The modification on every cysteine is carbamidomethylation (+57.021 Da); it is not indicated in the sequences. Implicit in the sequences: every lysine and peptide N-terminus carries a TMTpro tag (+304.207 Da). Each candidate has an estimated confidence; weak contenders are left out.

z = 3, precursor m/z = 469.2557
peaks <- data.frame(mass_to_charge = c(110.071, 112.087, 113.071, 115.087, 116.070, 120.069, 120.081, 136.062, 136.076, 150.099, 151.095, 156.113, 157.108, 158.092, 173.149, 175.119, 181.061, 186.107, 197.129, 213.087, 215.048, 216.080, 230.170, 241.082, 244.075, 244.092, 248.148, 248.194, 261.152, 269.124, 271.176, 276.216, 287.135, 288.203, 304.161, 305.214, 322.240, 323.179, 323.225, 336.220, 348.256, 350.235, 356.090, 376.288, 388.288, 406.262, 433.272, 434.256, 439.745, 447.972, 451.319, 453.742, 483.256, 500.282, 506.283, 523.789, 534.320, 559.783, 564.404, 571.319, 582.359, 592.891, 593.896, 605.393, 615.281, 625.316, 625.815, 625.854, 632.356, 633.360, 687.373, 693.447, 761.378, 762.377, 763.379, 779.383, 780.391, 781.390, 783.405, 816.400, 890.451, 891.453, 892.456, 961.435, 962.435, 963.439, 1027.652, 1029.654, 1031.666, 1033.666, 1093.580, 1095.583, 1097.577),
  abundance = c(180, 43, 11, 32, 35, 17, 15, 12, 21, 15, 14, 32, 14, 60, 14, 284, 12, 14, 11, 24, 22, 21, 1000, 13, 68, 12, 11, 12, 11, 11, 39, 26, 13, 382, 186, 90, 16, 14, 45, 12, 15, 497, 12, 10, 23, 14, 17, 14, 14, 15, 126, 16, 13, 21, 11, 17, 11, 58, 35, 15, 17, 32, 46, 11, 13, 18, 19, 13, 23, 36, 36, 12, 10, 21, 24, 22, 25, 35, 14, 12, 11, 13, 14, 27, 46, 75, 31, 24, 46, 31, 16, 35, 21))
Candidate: ERNMAPDLR
Estimated confidence: high
Competing matches: n/a
Modified residues: only the fixed ones; Chemical formula: C52[13C]7H101N17[15N]2O18S; Calculated mass: 1404.7468 Da; Precursor mass error: -1.1 ppm; Species: Homo sapiens; Order not shown by the fragments: N3-M4, P6-D7
Fragment assignments:
175.119	y1
288.203	y2
500.282	y4
571.319	y5
816.400	y7
434.256	b1
453.742	b5++
559.783	b7++
157.108	y1-H2O
158.092	y1-NH3
271.176	y2-NH3
483.256	y4-NH3
687.373	b3-NH3
406.262	a1
112.087	immonium R-NH3
305.214	intact tag

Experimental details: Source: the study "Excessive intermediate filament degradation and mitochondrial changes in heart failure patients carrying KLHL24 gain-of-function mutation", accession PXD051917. The sample was taken from Homo sapiens. Proteolytic enzyme: trypsin. Spectra from Orbitrap Exploris 480, fragmentation method HCD.